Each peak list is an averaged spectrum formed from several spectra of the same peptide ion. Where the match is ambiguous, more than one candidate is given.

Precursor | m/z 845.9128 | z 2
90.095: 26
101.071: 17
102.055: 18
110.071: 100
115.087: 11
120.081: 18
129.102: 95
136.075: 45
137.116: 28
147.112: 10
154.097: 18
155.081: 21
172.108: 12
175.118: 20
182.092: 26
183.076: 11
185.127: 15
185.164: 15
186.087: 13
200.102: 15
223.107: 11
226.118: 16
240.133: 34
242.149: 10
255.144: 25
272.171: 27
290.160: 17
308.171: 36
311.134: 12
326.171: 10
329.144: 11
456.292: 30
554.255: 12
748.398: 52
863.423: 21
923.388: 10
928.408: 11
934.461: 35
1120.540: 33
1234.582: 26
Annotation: 175.12 = y1; 272.17 = y2; 456.29 = y4; 748.40 = y6; 863.42 = y7; 934.46 = y8; 1120.54 = y9; 1234.58 = y10; 200.10 = b2; 329.14 = b3; 255.14 = y2-NH3; 182.09 = b2-H2O; 183.08 = b2-NH3; 311.13 = b3-H2O; 554.26 = b5-NH3; 101.07 = a1; 172.11 = a2; 185.13 = AL internal; 102.06 = imm. E; 136.08 = imm. Y
Potential peptides:
1. QAEKNWADYEALPR: near certain
Chemical formula: C75H111N21O24 | Monoisotopic mass: 1689.8111 Da | Share of listed intensity explained: 48% | Cleavages seen: 10 of 13 | Protein: Methyl-accepting chemotaxis protein I (tsr, P02942) | Taxon: Escherichia coli | Residues whose order the peaks leave open: Q1-A2, Y9-E10, A11-L12

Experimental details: Origin (species): Escherichia coli. For these spectra the fragmentation method was HCD.